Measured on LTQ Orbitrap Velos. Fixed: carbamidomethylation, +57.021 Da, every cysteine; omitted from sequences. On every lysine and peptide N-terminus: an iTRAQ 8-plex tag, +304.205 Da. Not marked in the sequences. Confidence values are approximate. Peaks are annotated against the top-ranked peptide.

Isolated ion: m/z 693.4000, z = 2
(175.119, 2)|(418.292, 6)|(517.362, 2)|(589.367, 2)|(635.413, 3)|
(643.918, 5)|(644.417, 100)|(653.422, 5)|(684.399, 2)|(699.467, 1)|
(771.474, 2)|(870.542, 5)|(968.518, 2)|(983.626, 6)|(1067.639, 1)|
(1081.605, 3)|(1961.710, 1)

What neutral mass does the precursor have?
The value is 1384.785 Da, the product of (m/z − 1.00728) and 2.

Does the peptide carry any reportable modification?
Reportable modification: yes; phosphorylation on S4.

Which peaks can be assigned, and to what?
175.119 = y1, 589.367 = y5, 968.518 = y8, 517.362 = b2, 771.474 = y7-H3PO4, 870.542 = y8-H3PO4, 699.467 = b4-H3PO4, 644.417 = prec-H3PO4 2+, 684.399 = prec-H2O 2+

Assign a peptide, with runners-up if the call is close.
1. IVLS(+79.97)SLTLR - 85%

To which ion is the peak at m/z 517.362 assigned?
m/z 517.362 is labelled b2, which refers to the first 2 residues (IV), charge 1+.